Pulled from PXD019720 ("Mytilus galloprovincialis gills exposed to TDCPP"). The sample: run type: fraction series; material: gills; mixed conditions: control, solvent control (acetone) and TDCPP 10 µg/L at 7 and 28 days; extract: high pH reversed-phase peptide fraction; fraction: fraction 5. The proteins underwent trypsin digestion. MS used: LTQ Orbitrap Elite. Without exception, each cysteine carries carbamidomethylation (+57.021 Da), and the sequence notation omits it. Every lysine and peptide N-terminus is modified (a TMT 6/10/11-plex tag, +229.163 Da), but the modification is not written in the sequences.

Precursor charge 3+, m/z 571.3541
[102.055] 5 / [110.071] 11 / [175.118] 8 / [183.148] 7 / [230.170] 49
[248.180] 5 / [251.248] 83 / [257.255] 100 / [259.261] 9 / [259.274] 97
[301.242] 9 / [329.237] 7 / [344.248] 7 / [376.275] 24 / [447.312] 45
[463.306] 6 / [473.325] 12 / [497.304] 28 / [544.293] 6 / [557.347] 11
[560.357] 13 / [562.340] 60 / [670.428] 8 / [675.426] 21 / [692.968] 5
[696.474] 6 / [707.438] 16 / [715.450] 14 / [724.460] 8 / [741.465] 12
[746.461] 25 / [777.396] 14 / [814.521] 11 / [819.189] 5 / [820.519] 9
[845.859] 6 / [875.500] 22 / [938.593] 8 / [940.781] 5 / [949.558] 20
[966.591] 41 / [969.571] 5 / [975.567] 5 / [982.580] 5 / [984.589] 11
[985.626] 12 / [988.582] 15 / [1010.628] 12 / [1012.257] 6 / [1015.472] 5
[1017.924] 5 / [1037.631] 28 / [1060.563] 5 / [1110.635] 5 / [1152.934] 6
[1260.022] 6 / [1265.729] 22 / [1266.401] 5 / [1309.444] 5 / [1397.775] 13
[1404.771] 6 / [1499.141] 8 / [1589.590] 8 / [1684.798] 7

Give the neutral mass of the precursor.
1711.040 Da, which is the difference m/z − 1.00728 multiplied by 3.

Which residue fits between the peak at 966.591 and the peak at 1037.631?
The difference is 71.040, which corresponds to alanine (A), residue mass 71.037.

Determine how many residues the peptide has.
11 amino acid residues.

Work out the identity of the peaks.
376.28 -> y1 +K | 447.31 -> y2 +A | 562.34 -> y3 +D | 675.43 -> y4 +I | 746.46 -> y5 +A | 875.50 -> y6 +E | 988.58 -> y7 +L | 724.46 -> b4 | 966.59 -> b6 +LE | 1037.63 -> b7 +A | 1265.73 -> b9 +ID | 497.30 -> b2-NH3 | 707.44 -> b4-NH3 | 820.52 -> b5-NH3 | 949.56 -> b6-NH3 | 696.47 -> a4 | 938.59 -> a6 | 102.06 -> E immonium | 230.17 -> whole tag

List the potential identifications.
- RQPILEAIDAK (0.99)

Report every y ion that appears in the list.
y1, y2, y3, y4, y5, y6 and y7.